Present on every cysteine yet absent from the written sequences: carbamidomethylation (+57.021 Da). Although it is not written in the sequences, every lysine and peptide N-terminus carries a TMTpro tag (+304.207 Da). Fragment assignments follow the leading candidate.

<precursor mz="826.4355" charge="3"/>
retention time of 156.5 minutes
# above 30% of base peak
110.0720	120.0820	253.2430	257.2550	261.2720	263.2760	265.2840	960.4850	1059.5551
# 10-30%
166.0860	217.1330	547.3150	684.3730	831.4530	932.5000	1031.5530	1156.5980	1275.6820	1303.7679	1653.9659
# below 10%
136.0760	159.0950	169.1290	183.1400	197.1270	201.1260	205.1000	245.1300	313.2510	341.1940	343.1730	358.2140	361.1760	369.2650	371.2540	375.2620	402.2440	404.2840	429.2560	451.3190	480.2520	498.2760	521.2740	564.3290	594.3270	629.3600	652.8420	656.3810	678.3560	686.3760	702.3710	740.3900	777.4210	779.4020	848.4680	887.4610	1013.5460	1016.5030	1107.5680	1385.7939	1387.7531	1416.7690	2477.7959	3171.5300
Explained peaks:
m/z 451.3190: y1
m/z 740.3900: y3
m/z 887.4610: y4
m/z 1016.5030: y5
m/z 404.2840: b1
m/z 678.3560: b3
m/z 777.4210: b4
m/z 1107.5680: b7
m/z 120.0820: imm F
Candidate: VCNVCLGILQEFCEK
Conf.: probable, 90%
Theoretical neutral mass: 2476.2774 Da; Mass error: +3.0 ppm; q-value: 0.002; Neutral mass: 2476.285 Da; Order not shown by the fragments: C2-N3, C5-G7, I8-Q10, C13-E14

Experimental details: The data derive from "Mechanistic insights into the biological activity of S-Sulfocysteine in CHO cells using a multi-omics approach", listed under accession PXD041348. Species: Cricetulus griseus. The sample: run type: fraction series; strain: CHO-K1 GS; material: cells; extract: tryptic peptides, high pH reversed-phase fraction; fraction: fraction 3. Proteolysis was carried out with trypsin. Instrument = timsTOF Pro.